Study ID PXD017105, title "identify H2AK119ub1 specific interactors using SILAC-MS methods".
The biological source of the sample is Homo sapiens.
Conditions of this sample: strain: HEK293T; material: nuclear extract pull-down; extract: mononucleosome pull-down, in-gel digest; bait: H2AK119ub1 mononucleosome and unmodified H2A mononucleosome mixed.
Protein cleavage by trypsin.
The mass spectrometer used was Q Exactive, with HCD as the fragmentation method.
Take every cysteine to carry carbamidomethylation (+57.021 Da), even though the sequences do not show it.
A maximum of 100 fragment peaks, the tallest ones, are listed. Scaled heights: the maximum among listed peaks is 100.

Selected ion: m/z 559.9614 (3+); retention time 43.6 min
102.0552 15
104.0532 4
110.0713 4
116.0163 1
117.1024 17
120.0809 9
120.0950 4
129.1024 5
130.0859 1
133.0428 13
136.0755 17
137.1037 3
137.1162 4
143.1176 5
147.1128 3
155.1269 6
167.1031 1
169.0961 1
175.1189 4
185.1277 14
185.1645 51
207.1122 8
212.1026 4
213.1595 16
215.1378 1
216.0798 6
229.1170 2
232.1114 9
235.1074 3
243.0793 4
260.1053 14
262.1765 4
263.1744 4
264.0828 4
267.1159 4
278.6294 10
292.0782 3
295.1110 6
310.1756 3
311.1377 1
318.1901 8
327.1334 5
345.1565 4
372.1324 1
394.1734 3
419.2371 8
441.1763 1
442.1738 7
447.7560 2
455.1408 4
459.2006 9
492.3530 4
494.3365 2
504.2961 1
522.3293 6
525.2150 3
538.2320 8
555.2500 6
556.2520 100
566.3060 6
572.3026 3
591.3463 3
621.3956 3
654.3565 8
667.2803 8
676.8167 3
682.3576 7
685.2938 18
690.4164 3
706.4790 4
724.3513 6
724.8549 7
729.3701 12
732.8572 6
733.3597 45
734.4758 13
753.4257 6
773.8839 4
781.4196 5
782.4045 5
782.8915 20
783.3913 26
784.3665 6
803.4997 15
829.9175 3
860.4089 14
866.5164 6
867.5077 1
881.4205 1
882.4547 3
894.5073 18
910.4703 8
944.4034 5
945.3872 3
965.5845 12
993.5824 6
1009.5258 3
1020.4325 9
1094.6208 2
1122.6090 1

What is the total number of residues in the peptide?
A total of 13 residues.

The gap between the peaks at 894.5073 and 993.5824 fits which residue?
The interval measures 99.0751 and matches valine (V), residue mass 99.0684.

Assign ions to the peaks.
185.1277 (y1) | 345.1565 (y2) | 459.2006 (y3) | 556.2520 (y4) | 278.6294 (y4(2+)) | 685.2938 (y5) | 784.3665 (y6) | 944.4034 (y7) | 676.8167 (y10(2+)) | 733.3597 (y11(2+)) | 782.8915 (y12(2+)) | 213.1595 (b2) | 492.3530 (b4) | 734.4758 (b6) | 894.5073 (b7) | 447.7560 (b7(2+)) | 993.5824 (b8) | 1122.6090 (b9) | 442.1738 (y3-NH3) | 667.2803 (y5-H2O) | 724.3513 (y11-H2O(2+)) | 724.8549 (y11-NH3(2+)) | 773.8839 (y12-H2O(2+)) | 185.1645 (a2) | 706.4790 (a6) | 866.5164 (a7) | 965.5845 (a8) | 1094.6208 (a9) | 212.1026 (PN internal) | 229.1170 (VE internal) | 232.1114 (CV-CO internal) | 260.1053 (CV internal) | 372.1324 (PNC internal) | 522.3293 (LR(+10)LE internal) | 102.0552 (immonium E) | 133.0428 (immonium C(cam)) | 783.3913 (y12(2+)+i)

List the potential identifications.
IVLR(+10)LECVEPNCR(+10) - 0.99

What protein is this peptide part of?
Large ribosomal subunit protein eL42 (RPL36A, P83881), residues 66 to 78; number of other genes with the same peptide: 1.

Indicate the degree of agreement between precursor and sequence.
The m/z calculates to 559.9608, so the error is +1.1 ppm.

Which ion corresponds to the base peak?
m/z: 556.2520 | Ion: y4 | Description: the last 4 residues (PNCR), charge 1+

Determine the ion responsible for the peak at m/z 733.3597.
You are looking at y11(2+) at m/z 733.3597, which corresponds to the last 11 residues (LRLECVEPNCR), charge 2+.